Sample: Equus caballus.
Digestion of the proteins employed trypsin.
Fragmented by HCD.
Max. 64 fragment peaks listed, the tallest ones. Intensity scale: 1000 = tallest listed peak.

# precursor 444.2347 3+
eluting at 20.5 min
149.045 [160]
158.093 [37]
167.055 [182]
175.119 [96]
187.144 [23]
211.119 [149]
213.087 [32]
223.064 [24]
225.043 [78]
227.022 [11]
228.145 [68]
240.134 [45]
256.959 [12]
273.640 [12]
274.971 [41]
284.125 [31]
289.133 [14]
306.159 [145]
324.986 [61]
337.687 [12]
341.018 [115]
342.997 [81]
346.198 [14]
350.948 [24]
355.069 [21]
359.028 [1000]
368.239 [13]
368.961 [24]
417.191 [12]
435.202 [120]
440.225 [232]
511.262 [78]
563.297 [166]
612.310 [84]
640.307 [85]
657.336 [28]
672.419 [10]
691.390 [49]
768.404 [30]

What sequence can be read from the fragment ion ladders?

The precursor is at m/z 444.2347, its charge is 3+, and its neutral mass is 1329.682 Da.

y ions: C-terminus first, starting mass water plus a proton (19.018):
y1 175.119: +156.101 = R
y2 306.159: +131.040 = M
y3 435.202: +129.043 = E
y4 563.297: +128.095 = K
y5 691.390: +128.093 = K
From the final y ion to the whole peptide (MH+): 639.30 = a gap, left open

From a start of one proton (1.007), the b ions read from the N-terminal end:
b2 228.145: +227.138 = maybe A + R, or L/I + N, or Q + V; order not shown
b4 440.225: +212.080 = maybe D + P; order not shown
b5 511.262: +71.037 = A
b6 640.307: +129.045 = E
b7 768.404: +128.097 = K

Putting the steps together: {227.138}{212.080}AEKKEMR. This is not a full sequence.

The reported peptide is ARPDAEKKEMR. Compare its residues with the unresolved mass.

- AR: calculated 227.138, observed 227.138
- PD: calculated 212.080, observed 212.080
Peptide mass: 1329.682 Da (calculated).

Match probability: 99%
Peak identities: 158.093 [y1-NH3], 175.119 [y1], 211.119 [b2-NH3], 228.145 [b2], 273.640 [y4-NH3^2+], 284.125 [int(PDA)], 289.133 [y2-NH3], 306.159 [y2], 337.687 [y5-NH3^2+], 346.198 [y5^2+], 417.191 [y3-H2O], 435.202 [y3], 440.225 [b4], 511.262 [b5], 563.297 [y4], 612.310 [a6], 640.307 [b6], 691.390 [y5], 768.404 [b7]